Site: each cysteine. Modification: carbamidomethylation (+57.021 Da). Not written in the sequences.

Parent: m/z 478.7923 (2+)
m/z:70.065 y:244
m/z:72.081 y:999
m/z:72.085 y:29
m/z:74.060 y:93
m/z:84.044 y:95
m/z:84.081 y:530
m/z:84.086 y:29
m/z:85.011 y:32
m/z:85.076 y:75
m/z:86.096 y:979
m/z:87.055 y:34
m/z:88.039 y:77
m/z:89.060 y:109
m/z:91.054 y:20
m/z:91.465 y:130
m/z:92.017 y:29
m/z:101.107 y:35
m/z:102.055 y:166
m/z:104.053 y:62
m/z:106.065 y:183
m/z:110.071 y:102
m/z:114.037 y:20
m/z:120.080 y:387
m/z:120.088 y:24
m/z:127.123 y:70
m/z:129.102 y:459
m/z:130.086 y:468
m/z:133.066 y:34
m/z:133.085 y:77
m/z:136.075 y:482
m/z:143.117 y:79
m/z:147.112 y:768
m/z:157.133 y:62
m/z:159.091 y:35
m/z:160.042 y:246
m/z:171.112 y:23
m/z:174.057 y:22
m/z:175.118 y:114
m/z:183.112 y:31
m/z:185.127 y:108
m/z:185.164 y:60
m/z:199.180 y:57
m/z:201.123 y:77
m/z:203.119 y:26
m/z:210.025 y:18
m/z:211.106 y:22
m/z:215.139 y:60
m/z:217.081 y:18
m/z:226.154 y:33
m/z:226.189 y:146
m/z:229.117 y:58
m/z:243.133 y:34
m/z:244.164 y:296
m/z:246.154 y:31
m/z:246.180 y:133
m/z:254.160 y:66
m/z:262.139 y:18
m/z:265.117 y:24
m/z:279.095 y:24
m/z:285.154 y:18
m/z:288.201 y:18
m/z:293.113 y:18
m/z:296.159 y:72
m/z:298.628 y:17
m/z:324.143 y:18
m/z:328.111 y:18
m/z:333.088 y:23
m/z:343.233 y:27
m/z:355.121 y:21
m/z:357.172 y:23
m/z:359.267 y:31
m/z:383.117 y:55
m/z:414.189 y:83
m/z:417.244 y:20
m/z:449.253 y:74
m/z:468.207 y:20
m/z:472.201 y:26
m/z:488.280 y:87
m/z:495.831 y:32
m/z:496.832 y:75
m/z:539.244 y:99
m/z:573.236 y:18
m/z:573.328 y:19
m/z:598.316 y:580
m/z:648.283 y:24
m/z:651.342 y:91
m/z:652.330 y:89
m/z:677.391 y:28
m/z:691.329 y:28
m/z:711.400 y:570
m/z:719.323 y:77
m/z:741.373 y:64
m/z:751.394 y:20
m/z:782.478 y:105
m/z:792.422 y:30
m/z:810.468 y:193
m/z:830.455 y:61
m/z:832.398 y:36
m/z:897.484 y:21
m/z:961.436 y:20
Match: TVPDGKLVK [leaning, 75%]
Observed mass: 955.570 Da
Peak assignments: {"imm. V": 72.081, "imm. L/I": 86.096, "y1": 147.112, "b6": 598.316, "b7": 711.400, "imm. K-NH3": 84.081, "y1-NH3": 130.086, "y1-H2O": 129.102, "imm. P": 70.065, "b8": 810.468, "y2": 246.180, "a8": 782.478, "a1": 74.060, "b2": 201.123, "imm. D": 88.039, "imm. K": 101.107, "b2-H2O": 183.112, "y3": 359.267}

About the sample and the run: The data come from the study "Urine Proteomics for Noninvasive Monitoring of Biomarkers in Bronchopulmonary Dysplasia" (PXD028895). The sample was obtained from Homo sapiens. The sample: material: urine; time: within 72 hours of birth; extract: MStern Blotting tryptic digest. The proteins were cleaved with trypsin. Acquisition: HCD on Q Exactive.